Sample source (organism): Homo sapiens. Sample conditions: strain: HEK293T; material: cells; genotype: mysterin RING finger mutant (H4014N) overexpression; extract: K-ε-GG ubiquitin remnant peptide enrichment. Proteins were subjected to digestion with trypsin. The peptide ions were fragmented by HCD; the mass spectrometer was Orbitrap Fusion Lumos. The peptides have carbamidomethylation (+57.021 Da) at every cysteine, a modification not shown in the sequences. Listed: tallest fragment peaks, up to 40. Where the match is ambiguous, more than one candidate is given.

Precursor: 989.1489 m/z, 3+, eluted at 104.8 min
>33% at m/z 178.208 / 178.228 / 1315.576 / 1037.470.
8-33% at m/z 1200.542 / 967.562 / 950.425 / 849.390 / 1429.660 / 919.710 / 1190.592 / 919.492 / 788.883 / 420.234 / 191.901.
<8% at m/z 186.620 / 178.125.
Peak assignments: {"849.390": "y7", "950.425": "y8", "1037.470": "y9", "1190.592": "b9", "1200.542": "y10", "1315.576": "y11"}
Assignment: IDSYLEK[GG]QVVTFLDYSTDLDTTER - 90%
PTMs: a diglycine remnant of ubiquitin on K7; Molecular formula: C130H201N31O48; Calculated mass: 2964.4240 Da; Explained intensity: 38%; Bond coverage: 6 of 23; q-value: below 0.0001; Stretches of unproven order: I1-V9, V10-L13, D18-R24